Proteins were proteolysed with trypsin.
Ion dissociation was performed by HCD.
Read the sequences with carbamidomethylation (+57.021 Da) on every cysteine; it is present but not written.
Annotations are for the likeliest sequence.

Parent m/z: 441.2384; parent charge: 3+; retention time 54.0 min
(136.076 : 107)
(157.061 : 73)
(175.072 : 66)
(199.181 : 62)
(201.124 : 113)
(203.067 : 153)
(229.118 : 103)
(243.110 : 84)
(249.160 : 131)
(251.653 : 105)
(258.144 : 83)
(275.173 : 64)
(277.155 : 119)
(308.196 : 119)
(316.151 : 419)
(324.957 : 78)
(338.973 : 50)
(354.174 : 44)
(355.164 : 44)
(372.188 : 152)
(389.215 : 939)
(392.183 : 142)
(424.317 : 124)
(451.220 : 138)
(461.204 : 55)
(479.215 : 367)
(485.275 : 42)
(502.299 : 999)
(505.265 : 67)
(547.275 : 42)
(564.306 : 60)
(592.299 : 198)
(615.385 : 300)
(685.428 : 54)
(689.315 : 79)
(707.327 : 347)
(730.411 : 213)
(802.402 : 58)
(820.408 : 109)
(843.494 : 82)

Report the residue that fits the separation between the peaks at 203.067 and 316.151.
That is a gap of 113.084, so it matches leucine or isoleucine (L/I) (residue mass 113.084).

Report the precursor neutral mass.
1320.693 Da, the result of (m/z minus 1.00728) times 3.

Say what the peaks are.
* 275.17 = y2
* 389.22 = y3
* 502.30 = y4
* 251.65 = y4++
* 615.39 = y5
* 308.20 = y5++
* 730.41 = y6
* 843.49 = y7
* 203.07 = b2
* 316.15 = b3
* 479.22 = b4
* 592.30 = b5
* 707.33 = b6
* 820.41 = b7
* 258.14 = y2-NH3
* 372.19 = y3-NH3
* 485.28 = y4-NH3
* 461.20 = b4-H2O
* 689.32 = b6-H2O
* 802.40 = b7-H2O
* 175.07 = a2
* 451.22 = a4
* 564.31 = a5
* 201.12 = DL-CO internal
* 229.12 = DL internal
* 243.11 = NQ internal
* 249.16 = LY-CO internal
* 277.16 = LY internal
* 392.18 = DLY internal
* 505.27 = DLYL internal
* 136.08 = immonium Y

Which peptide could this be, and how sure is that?
SDLYLDLINQK [99%]

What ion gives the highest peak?
The ion y4 accounts for m/z 502.299: the last 4 residues (INQK), charge 1+.

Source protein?
Regulator of G-protein signaling 3 (RGS3, P49796), residues 1182 to 1192.

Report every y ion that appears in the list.
y2, y3, y4, y5, y6 and y7.

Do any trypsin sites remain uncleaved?
None were missed.